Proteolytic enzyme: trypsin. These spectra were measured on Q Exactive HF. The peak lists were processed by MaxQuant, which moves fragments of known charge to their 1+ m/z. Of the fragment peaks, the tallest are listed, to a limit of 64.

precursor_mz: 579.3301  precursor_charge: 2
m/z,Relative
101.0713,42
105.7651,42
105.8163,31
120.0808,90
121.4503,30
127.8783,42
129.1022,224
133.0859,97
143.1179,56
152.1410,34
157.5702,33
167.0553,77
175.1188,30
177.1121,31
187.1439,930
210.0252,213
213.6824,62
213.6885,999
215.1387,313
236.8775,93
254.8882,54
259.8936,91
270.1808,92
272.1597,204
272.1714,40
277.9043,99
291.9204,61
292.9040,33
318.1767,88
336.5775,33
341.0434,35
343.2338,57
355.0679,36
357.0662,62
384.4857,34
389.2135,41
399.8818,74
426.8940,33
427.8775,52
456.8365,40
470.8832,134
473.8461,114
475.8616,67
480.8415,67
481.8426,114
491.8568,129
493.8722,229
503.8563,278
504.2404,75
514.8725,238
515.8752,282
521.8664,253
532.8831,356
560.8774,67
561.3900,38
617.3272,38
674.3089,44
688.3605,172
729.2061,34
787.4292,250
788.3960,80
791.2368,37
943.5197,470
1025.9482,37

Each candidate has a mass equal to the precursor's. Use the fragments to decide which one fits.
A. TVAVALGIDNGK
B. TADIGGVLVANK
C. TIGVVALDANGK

Candidate C, TIGVVALDANGK.

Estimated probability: 0.99
Assignments: 129.1022 is y1-18, 187.1439 is a2, 215.1387 is b2, 270.1808 is IGV internal, 272.1597 is b3, 318.1767 is y3, 389.2135 is y4, 504.2404 is y5, 617.3272 is y6, 688.3605 is y7, 787.4292 is y8, 943.5197 is y10